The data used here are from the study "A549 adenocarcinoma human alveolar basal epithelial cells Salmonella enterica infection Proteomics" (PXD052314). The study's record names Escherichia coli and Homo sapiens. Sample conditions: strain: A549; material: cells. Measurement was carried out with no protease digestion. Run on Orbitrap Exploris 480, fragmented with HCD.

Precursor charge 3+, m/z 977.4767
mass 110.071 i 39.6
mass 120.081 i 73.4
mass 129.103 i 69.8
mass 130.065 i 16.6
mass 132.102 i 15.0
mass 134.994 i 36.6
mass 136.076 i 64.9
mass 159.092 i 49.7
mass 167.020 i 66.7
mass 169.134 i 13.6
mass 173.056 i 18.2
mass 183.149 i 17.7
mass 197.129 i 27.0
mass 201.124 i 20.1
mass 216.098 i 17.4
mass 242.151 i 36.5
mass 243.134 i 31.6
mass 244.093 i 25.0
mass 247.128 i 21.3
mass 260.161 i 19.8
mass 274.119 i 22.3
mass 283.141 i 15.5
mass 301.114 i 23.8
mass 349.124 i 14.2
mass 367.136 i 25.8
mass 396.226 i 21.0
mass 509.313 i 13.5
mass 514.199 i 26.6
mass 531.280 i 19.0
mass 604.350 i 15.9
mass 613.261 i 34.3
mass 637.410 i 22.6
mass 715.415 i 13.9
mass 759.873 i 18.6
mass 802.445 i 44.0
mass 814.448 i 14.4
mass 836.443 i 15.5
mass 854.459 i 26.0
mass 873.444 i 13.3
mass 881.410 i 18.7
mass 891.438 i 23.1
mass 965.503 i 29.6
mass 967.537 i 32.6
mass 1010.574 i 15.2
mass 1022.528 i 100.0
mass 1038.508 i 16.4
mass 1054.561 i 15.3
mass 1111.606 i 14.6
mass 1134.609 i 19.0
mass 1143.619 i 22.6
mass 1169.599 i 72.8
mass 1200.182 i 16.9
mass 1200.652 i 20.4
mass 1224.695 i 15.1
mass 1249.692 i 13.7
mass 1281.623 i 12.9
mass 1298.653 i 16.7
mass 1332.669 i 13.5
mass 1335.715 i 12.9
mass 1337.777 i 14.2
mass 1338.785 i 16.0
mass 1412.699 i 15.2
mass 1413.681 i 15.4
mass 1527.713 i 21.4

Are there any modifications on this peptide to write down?
No reportable modification.

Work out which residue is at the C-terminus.
L/I (leucine or isoleucine).

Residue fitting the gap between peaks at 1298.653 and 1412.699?
Gap: 114.046 | Match: asparagine (N) | Residue mass: 114.043

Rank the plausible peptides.
NDHFVKLISWYDNEFGYSNRVVDL
Probability: 99%
Alternative assignments: n/a

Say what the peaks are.
132.102 y_1, 247.128 y_2, 715.415 y_6, 802.445 y_7, 965.503 y_8, 1022.528 y_9, 1169.599 y_10, 1298.653 y_11, 1412.699 y_12, 1527.713 y_13, 367.136 b_3, 514.199 b_4, 613.261 b_5, 854.459 b_7, 967.537 b_8, 1054.561 b_9, 759.873 b_12^2, 881.410 b_14^2, 1281.623 y_11-NH3, 349.124 b_3-H2O, 836.443 b_7-H2O, 201.124 int(IS), 216.098 int(NE-CO), 244.093 int(NE), 274.119 int(SW), 110.071 imm(H), 120.081 imm(F), 136.076 imm(Y), 159.092 imm(W)

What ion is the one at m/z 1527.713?
m/z 1527.713 is identified as y_13, representing the last 13 residues (DNEFGYSNRVVDL), charge 1+.

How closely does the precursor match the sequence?
theoretical_mz=977.4751; error=+1.6 ppm.

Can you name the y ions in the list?
y1, y2, y6, y7, y8, y9, y10, y11, y12 and y13.